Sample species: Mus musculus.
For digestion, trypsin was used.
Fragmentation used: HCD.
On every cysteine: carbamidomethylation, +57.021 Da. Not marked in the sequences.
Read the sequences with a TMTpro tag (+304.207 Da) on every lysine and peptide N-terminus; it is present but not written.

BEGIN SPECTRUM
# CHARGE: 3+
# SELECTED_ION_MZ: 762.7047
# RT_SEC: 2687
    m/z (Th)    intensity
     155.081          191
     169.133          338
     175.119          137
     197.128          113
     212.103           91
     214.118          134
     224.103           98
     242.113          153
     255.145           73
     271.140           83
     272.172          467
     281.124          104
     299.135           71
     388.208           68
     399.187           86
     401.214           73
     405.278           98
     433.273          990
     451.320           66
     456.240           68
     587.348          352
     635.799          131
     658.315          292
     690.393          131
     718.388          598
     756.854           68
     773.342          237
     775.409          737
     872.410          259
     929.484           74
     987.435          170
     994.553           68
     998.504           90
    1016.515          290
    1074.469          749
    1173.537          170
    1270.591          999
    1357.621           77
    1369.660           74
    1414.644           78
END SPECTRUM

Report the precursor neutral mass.
Computed: 2285.092 Da. Method: (m/z − 1.00728) × 3.

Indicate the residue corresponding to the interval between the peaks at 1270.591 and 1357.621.
The observed gap, 87.030, agrees with the residue mass of serine (S), 87.032.

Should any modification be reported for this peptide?
The answer is no.

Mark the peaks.
175.119 y_1 +R, 272.172 y_2 +P, 401.214 y_3 +E, 658.315 y_5 +QE, 773.342 y_6 +D, 872.410 y_7 +V, 987.435 y_8 +D, 1074.469 y_9 +S, 1173.537 y_10 +V, 1270.591 y_11 +P, 635.799 y_11++, 1357.621 y_12 +S, 1414.644 y_13 +G, 433.273 b_1 +Q, 587.348 b_3 +PG, 718.388 b_4 +M, 775.409 b_5 +G, 929.484 b_7 +PG, 1016.515 b_8 +S, 255.145 y_2-NH3, 998.504 b_8-H2O, 405.278 a_1, 690.393 a_4, 155.081 int. PG, 169.133 int. PV-CO, 197.128 int. PV, 212.103 int. GPG, 224.103 int. PGS-H2O, 242.113 int. PGS, 299.135 int. GPGS, 399.187 int. PVSD

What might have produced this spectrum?
QPGMGPGSPVSDVDQEEPR
Match confidence: confident

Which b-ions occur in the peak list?
b1, b3, b4, b5, b7 and b8.

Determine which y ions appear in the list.
y1, y2, y3, y5, y6, y7, y8, y9, y10, y11, y12 and y13.

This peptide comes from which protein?
Phospholipid phosphatase-related protein type 3 (Plppr3, Q7TPB0), residues 634 to 652.

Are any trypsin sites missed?
Zero missed sites.